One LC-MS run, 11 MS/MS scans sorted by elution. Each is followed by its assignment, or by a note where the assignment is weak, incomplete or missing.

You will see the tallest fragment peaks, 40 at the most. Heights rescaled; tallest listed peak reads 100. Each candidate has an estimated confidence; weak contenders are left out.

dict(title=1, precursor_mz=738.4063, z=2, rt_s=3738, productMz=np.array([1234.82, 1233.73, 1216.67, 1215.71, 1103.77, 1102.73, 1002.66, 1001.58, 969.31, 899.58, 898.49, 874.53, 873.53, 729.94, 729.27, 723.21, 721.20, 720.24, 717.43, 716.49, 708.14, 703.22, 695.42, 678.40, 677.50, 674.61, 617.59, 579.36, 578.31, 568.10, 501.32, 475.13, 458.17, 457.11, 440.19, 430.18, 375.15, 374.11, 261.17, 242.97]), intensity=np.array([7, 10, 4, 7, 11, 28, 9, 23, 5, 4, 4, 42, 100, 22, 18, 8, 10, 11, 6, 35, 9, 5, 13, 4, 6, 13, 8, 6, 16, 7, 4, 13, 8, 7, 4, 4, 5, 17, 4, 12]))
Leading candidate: (+57.02)-ANMTKPVVGFIGGK
Posterior probability: 70%
Matched peaks:
m/z 242.97: b2
m/z 261.17: y3
m/z 374.11: b3
m/z 375.15: b3 M+1
m/z 457.11: b4-18
m/z 458.17: b4-17
m/z 475.13: b4
m/z 501.32: y10^2
m/z 578.31: y6
m/z 579.36: y6 M+1
m/z 617.59: y12^2
m/z 674.61: y13^2
m/z 677.50: y7
m/z 729.27: precursor-18^2
m/z 873.53: y9
m/z 874.53: y9 M+1
m/z 898.49: b8
m/z 1001.58: y10
m/z 1002.66: y10 M+1
m/z 1102.73: y11
m/z 1103.77: y11 M+1
m/z 1233.73: y12
m/z 1234.82: y12 M+1

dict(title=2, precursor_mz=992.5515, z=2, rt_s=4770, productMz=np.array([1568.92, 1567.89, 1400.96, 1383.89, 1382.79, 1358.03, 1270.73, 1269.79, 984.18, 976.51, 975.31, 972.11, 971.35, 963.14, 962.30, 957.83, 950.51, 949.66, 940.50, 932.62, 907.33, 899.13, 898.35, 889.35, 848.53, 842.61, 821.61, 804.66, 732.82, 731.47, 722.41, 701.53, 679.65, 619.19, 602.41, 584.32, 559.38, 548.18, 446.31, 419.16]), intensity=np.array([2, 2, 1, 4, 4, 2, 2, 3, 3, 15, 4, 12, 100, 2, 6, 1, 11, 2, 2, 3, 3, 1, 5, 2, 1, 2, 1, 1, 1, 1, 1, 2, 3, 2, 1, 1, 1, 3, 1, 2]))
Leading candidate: AVSNPDRPFTAIIGGAKVK(+43.01)
Posterior probability: 30%
Also possible: AVSNPDRPFTAIIGGAK(+43.01)VK - 5%
Matched peaks for the first candidate:
m/z 602.41: y6
m/z 1269.79: b12
m/z 1270.73: b12 M+1
m/z 1383.89: y13-17
m/z 1567.89: b16
m/z 1568.92: b16 M+1

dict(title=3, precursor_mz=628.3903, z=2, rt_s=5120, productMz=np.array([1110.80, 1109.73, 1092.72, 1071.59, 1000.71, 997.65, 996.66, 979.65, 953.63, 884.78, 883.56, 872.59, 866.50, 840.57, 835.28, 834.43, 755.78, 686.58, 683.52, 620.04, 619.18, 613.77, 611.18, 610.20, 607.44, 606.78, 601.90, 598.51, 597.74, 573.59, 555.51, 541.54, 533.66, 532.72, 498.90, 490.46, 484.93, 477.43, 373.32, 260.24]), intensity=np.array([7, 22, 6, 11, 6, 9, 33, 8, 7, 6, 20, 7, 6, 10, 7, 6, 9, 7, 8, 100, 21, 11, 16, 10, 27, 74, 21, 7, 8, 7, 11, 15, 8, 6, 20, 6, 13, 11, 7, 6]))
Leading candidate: (+43.01)-LKREIAEILK
Posterior probability: 75%
Also possible: LK(+43.01)REIAEILK - 15%
From protein: Small ribosomal subunit protein uS8 (rpsH, P12879)
Protein's organism: Bacillus subtilis
Matched peaks for the first candidate:
m/z 260.24: y2
m/z 373.32: y3
m/z 477.43: y8-18^2
m/z 498.90: b8^2
m/z 541.54: y9-18^2
m/z 555.51: b9^2 or y5-18
m/z 573.59: y5
m/z 683.52: b5
m/z 686.58: y6
m/z 866.50: b7-17
m/z 883.56: b7
m/z 953.63: y8-18
m/z 979.65: b8-17
m/z 996.66: b8
m/z 997.65: b8 M+1
m/z 1092.72: b9-17
m/z 1109.73: b9
m/z 1110.80: b9 M+1

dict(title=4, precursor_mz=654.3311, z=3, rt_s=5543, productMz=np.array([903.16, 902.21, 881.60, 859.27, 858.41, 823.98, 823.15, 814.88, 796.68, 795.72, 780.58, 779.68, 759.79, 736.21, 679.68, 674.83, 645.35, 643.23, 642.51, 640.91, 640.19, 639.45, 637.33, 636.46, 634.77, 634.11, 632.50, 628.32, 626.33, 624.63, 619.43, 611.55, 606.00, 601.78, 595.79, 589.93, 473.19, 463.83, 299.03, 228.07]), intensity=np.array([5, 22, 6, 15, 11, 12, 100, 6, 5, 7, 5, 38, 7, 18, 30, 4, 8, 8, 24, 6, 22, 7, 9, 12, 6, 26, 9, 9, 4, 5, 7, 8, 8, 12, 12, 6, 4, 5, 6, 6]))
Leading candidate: (+43.01)-DSASSIFNGIGKIEHGASK
Posterior probability: 85%
PTMs: carbamylation on the N-terminus
From protein: Iron-sulfur cluster assembly protein SufD (sufD, O32165)
Protein's organism: Bacillus subtilis
Matched peaks:
m/z 228.07: b2-18
m/z 299.03: b3-18
m/z 463.83: y9^2
m/z 473.19: b5-18
m/z 601.78: b12-18^2 or y18^3
m/z 628.32: y6
m/z 679.68: y13^2
m/z 736.21: y14^2
m/z 779.68: y15^2
m/z 823.15: y16^2
m/z 858.41: y17^2
m/z 902.21: y18^2

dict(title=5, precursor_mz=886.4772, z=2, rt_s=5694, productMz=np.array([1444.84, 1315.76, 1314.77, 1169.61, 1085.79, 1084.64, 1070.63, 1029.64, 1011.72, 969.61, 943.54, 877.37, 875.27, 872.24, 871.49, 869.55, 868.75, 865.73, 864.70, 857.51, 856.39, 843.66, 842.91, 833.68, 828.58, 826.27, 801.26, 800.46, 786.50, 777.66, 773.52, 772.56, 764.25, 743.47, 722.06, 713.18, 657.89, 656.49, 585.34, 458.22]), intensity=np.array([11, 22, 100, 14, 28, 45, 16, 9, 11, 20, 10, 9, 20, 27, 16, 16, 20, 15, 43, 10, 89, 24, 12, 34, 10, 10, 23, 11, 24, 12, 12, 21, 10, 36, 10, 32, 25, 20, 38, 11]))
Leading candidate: TVEQPFTILSAPH(+57.02)FK
Posterior probability: 35%
Matched peaks:
m/z 458.22: b4
m/z 585.34: y4
m/z 656.49: y5
m/z 657.89: y11^2
m/z 713.18: y12-18^2
m/z 722.06: y12^2
m/z 743.47: y6
m/z 786.50: y13^2 or b7-17
m/z 856.39: y7
m/z 857.51: y7 M+1
m/z 877.37: precursor-18^2
m/z 969.61: y8
m/z 1029.64: b9
m/z 1070.63: y9
m/z 1169.61: b11-18
m/z 1314.77: y11
m/z 1315.76: y11 M+1

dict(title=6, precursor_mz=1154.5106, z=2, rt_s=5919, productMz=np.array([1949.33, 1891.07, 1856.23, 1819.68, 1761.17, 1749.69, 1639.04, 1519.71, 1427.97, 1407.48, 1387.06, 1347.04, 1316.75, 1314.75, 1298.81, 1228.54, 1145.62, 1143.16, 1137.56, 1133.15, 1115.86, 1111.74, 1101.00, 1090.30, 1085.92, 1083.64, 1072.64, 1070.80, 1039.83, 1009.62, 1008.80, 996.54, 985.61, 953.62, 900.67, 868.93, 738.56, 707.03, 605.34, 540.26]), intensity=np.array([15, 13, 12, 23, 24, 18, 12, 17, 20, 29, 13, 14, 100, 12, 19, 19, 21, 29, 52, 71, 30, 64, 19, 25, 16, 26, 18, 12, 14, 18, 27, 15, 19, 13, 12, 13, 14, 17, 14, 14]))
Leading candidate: (+43.01)-VEYLGEEEPEDGGTAEAAAEAK
Posterior probability: 40%
Matched peaks:
m/z 605.34: b5
m/z 1083.64: y21^2
m/z 1090.30: y12
m/z 1145.62: precursor-18^2
m/z 1316.75: y14
m/z 1819.68: b17
m/z 1891.07: b18

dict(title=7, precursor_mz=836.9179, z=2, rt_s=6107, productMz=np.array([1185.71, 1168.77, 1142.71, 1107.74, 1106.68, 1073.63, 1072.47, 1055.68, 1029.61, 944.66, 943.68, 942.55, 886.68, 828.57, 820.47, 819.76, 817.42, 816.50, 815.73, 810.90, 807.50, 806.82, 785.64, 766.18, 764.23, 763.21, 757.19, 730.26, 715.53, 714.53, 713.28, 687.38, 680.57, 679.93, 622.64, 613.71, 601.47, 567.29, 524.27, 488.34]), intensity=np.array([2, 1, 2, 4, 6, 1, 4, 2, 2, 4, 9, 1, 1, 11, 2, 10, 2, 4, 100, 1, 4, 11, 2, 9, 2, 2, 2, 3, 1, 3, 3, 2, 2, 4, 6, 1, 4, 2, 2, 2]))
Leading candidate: (+43.01)-VGDDHYGTAILNNLK
Posterior probability: 85%
PTMs: carbamylation on the N-terminus
From protein: Ribokinase (rbsK, P36945)
Protein's organism: Bacillus subtilis
Matched peaks:
m/z 488.34: y4
m/z 567.29: b5
m/z 601.47: y5
m/z 622.64: y11^2
m/z 679.93: y12^2
m/z 713.28: b6-17
m/z 714.53: y6
m/z 715.53: y6 M+1
m/z 730.26: b6
m/z 766.18: y14^2
m/z 785.64: y7
m/z 943.68: y9
m/z 944.66: y9 M+1
m/z 1072.47: b10
m/z 1073.63: b10 M+1
m/z 1106.68: y10
m/z 1107.74: y10 M+1

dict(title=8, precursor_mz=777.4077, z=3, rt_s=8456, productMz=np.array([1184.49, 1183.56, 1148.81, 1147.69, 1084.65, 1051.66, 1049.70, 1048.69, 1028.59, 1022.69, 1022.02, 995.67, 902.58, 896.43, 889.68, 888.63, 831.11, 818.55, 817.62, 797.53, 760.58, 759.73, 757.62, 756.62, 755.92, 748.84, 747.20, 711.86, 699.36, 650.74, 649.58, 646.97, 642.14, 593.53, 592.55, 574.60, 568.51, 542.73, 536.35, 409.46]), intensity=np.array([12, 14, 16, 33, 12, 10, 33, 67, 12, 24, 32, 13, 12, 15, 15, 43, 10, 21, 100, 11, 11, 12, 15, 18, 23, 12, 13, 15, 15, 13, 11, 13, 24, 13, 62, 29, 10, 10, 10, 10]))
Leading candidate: SSIPAADK(+43.01)AEAVVC(+57.02)APALFLEK
Posterior probability: 85%
PTMs: carbamylation on K8 and carbamidomethylation on C14
From protein: Triosephosphate isomerase (tpiA, P27876)
Protein's organism: Bacillus subtilis
Matched peaks:
m/z 409.46: y7^2
m/z 536.35: y4
m/z 542.73: b11^2
m/z 574.60: y10^2
m/z 592.55: b12^2
m/z 642.14: b13^2
m/z 649.58: y5 or y18^3
m/z 759.73: y14^2
m/z 817.62: y7
m/z 818.55: y7 M+1
m/z 888.63: y8
m/z 889.68: y8 M+1
m/z 902.58: y16^2
m/z 1022.02: y19^2
m/z 1048.69: y9
m/z 1049.70: y9 M+1
m/z 1084.65: b11
m/z 1147.69: y10
m/z 1148.81: y10 M+1
m/z 1183.56: b12
m/z 1184.49: b12 M+1

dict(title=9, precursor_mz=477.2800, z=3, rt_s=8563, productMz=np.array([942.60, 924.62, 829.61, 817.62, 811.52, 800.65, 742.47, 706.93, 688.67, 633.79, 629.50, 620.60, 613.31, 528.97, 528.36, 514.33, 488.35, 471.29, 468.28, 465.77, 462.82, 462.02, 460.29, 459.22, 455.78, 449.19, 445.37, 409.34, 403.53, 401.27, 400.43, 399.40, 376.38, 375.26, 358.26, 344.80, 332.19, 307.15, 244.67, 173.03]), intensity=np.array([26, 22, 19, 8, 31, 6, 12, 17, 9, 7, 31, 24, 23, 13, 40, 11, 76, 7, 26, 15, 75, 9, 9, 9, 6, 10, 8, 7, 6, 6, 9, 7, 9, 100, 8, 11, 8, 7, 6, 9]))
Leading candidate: TAVELVESLLGK(+43.01)K
Posterior probability: 90%
PTMs: carbamylation on K12
From protein: Arginase (rocF, P39138)
Protein's organism: Bacillus subtilis
Matched peaks:
m/z 173.03: b2
m/z 244.67: y4^2
m/z 307.15: b6^2
m/z 344.80: y6^2
m/z 358.26: y3-17
m/z 375.26: y3
m/z 376.38: y3 M+1
m/z 400.43: y7-18^2
m/z 409.34: y7^2
m/z 459.22: y8^2
m/z 462.82: b9-18^2
m/z 488.35: y4
m/z 514.33: b5
m/z 528.36: b10^2
m/z 613.31: b6
m/z 620.60: y11-18^2
m/z 629.50: y11^2
m/z 742.47: b7
m/z 817.62: y7
m/z 829.61: b8
m/z 942.60: b9

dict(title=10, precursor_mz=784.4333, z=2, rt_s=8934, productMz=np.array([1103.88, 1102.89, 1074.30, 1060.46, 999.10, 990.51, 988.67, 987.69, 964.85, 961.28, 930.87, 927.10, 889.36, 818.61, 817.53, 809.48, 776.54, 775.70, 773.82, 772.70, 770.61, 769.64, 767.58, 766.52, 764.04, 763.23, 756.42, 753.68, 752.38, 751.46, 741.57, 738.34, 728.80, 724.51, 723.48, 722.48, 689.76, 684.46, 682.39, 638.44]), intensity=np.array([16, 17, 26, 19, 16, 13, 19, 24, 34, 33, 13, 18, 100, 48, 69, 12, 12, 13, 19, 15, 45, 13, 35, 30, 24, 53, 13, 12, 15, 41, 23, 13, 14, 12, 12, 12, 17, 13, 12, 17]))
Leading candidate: unknown

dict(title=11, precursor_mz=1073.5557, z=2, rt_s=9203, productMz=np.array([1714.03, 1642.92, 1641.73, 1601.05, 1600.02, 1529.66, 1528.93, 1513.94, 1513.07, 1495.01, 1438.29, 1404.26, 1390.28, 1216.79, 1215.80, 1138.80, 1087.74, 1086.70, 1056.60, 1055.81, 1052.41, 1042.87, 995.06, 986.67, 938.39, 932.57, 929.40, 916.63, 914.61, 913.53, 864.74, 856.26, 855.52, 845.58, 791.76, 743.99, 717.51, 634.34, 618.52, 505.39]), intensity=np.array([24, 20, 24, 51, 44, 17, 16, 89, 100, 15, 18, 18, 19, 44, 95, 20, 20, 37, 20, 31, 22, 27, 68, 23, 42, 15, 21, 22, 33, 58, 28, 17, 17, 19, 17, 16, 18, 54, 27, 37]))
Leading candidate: (+43.01)-DLFQSPTVEGLAQVIASAEK
Posterior probability: 75%
Matched peaks:
m/z 505.39: y5
m/z 618.52: y6
m/z 634.34: b5
m/z 717.51: y7
m/z 791.76: y16-18^2
m/z 845.58: y8
m/z 864.74: y17^2
m/z 913.53: b8-18
m/z 914.61: b8-18 M+1
m/z 916.63: y9
m/z 938.39: y18^2
m/z 1086.70: y11
m/z 1087.74: y11 M+1
m/z 1215.80: y12
m/z 1216.79: y12 M+1
m/z 1495.01: y15-18
m/z 1513.07: y15
m/z 1513.94: y15 M+1
m/z 1528.93: b14
m/z 1600.02: y16
m/z 1601.05: y16 M+1

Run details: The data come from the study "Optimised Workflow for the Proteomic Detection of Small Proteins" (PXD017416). The sample was sourced from Bacillus subtilis subsp. subtilis str. 168. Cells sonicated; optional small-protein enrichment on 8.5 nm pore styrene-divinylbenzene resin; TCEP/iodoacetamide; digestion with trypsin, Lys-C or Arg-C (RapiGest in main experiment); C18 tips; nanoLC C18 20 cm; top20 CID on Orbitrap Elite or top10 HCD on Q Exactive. Recorded for this sample: strain: 168 trp+; material: cells; extract: Lys-C digest; method: LTQ Orbitrap Elite, CID. Protein digestion was performed with trypsin. Fragmentation used: CID. Low-resolution MS/MS; allow 0.5 m/z on fragment masses.